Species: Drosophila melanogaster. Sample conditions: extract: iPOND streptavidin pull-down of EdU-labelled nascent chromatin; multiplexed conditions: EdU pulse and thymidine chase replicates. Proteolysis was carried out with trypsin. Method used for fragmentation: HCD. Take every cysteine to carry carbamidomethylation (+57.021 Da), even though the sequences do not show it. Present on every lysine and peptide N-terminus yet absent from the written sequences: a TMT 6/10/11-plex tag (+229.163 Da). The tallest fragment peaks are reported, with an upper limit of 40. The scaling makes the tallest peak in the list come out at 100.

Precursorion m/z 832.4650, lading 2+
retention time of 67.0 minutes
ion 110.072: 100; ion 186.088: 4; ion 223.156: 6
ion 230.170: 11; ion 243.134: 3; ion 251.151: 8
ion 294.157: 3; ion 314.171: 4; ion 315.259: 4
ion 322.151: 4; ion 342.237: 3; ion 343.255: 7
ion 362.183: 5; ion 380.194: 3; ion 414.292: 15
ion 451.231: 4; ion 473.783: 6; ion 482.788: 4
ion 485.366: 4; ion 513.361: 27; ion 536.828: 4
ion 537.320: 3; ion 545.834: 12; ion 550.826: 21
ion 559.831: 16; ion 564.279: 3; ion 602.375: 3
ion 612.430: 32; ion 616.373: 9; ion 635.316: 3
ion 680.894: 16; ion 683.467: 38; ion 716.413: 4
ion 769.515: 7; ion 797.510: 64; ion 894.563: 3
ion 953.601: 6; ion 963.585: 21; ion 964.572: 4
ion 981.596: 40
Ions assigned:
- 343.255: b1 +L
- 414.292: b2 +A
- 513.361: b3 +V
- 612.430: b4 +V
- 683.467: b5 +A
- 797.510: b6 +N
- 894.563: b7 +P
- 981.596: b8 +S
- 559.831: b9^2 +H
- 616.373: b10^2 +L
- 680.894: b11^2 +E
- 716.413: b12^2 +A
- 963.585: b8-H2O
- 964.572: b8-NH3
- 550.826: b9-H2O^2
- 315.259: a1
- 485.366: a3
- 769.515: a6
- 953.601: a8
- 186.088: internal AN
- 223.156: internal HL-CO
- 243.134: internal LE
- 251.151: internal HL
- 314.171: internal LEA
- 322.151: internal PSH
- 362.183: internal HLE-H2O
- 380.194: internal HLE
- 451.231: internal HLEA
- 564.279: internal PSHLE
- 635.316: internal PSHLEA
- 110.072: H immonium
- 230.170: cleaved tag
Best candidate: LAVVANPSHLEAVD
How sure: 0.99
Lower-ranked matches: none found
Elemental formula: C71[13C]4H123N18[15N]O23 | Monoisotopic mass: 1662.9144 Da | Precursor error: +0.6 ppm | Explained intensity: 93% | Cleavages seen: 12 of 13 | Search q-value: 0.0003 | From protein: 2-oxoglutarate dehydrogenase, mitochondrial (Ogdh1, A8JNU6) | Organism: Drosophila melanogaster | Termini: one end was not made by the enzyme | Residues the ladder does not order: V13-D14